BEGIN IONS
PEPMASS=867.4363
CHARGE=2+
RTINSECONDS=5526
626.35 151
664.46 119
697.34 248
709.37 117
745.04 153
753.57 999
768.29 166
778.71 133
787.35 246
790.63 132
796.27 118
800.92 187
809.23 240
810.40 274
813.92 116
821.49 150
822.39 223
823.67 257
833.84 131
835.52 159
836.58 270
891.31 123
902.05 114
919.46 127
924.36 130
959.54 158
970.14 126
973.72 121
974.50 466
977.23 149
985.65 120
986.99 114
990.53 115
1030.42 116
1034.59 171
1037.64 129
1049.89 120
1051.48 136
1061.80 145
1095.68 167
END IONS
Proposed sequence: DLPTQQQLLAQYRC(cam), 0.90
Molecular formula: C74H120N22O24S | Precursor mass error: +0.8 ppm | Matched intensity: 28% | Bond coverage: 5 of 13 | From protein: Protein sey1 (sey1, Q9UTE0) | Position in protein: 278-291 | Residues the ladder does not order: D1-L2, P3-Q6, Q7-L8, Q11-C14
Marked peaks:
  626.35 y4
  697.34 y5
  810.40 y6
  1051.48 y8
  753.57 y12(2+)
  924.36 b8
  1037.64 b9

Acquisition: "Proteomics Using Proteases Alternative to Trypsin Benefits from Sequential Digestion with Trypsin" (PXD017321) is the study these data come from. The sample originates from Schizosaccharomyces pombe OY26. Recorded for this sample: strain: oy26; material: whole cell lysate; extract: in-gel digest with AspN. Digestion: Asp-N. Instrument: LTQ Orbitrap Elite, CID. Fragment masses are of low resolution, good to about 0.5 m/z.